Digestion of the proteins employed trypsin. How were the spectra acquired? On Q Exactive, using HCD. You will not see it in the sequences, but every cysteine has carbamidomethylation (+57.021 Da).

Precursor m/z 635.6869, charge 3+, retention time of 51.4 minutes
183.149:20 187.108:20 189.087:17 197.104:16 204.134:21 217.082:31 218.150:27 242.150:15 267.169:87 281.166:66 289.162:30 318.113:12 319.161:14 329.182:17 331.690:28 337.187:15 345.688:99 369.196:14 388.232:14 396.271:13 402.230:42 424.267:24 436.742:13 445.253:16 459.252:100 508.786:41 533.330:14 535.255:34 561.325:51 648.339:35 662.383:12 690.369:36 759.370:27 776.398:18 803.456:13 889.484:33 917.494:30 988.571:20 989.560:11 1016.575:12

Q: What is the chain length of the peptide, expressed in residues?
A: The peptide is 17 residues long.

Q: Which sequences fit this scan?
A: GRPLHELNVLQLGMEAK
Confidence in the match: high

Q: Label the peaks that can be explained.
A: b8^2 459.252; b6^2 345.688; b5^2 281.166; b5 561.325; b7^2 402.230; b9^2 508.786; b6 690.369; y6 648.339; y5 535.255; y8 889.484; b8 917.494; y2 218.150; y7-NH3 759.370; b4 424.267; y7 776.398; y3-H2O 329.182; b2-NH3 197.104; int LQ 242.150; a5 533.330; a4 396.271; b7 803.456; int GME 318.113

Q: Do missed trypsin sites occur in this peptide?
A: No, none.

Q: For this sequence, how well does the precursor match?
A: The error is +4.5 ppm relative to the theoretical m/z of 635.6840.

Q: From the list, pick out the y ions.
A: y2, y5, y6, y7 and y8.